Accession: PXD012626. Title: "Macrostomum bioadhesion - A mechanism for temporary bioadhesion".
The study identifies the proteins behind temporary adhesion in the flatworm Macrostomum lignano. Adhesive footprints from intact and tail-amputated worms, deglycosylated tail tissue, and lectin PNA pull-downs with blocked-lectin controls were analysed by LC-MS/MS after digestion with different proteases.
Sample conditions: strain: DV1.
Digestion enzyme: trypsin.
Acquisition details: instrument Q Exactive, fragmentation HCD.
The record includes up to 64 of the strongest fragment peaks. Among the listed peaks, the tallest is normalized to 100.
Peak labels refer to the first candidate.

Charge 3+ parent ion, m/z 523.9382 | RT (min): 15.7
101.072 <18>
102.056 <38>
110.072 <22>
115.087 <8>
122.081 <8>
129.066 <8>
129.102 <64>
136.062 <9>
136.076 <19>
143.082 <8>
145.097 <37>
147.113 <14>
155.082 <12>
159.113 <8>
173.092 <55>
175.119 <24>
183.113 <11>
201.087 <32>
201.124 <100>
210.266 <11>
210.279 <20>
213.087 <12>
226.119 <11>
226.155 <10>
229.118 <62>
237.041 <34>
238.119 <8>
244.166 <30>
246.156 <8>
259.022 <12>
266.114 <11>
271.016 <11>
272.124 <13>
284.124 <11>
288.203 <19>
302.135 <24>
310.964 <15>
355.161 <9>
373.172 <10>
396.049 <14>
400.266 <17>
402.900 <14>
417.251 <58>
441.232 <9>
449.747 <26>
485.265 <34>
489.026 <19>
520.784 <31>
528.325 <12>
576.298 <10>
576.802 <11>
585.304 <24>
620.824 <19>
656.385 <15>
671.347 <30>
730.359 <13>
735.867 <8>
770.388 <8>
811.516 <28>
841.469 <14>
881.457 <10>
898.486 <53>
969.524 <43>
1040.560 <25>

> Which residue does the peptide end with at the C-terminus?
Lysine (K).

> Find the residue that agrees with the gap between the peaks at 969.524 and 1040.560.
The observed gap, 71.036, agrees with the residue mass of alanine (A), 71.037.

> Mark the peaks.
* 147.113 = y_1
* 244.166 = y_2
* 400.266 = y_3
* 528.325 = y_4
* 656.385 = y_5
* 841.469 = y_7
* 898.486 = y_8
* 449.747 = y_8²⁺
* 969.524 = y_9
* 485.265 = y_9²⁺
* 1040.560 = y_10
* 520.784 = y_10²⁺
* 585.304 = y_11²⁺
* 620.824 = y_12²⁺
* 671.347 = y_13²⁺
* 735.867 = y_14²⁺
* 229.118 = b_2
* 129.102 = y_1-H2O
* 226.155 = y_2-H2O
* 881.457 = y_8-NH3
* 441.232 = y_8-NH3²⁺
* 576.298 = y_11-H2O²⁺
* 201.124 = a_2
* 115.087 = int AA-CO
* 129.066 = int AG
* 143.082 = int AA
* 145.097 = int TA-CO
* 155.082 = int TA-H2O
* 173.092 = int TA
* 201.087 = int AE
* 272.124 = int AEA
* 284.124 = int ETA-H2O
* 302.135 = int ETA
* 373.172 = int TAEA
* 101.072 = Imm-Q
* 102.056 = Imm-E
* 576.802 = y_11-H2O²⁺ M+1

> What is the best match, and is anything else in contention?
VETAEAAGGQQQRPK
Reliability: high
Lower-ranked matches: none in contention

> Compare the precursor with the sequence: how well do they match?
Against the calculated m/z of 523.9375, the error is +1.3 ppm.

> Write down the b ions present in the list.
b2.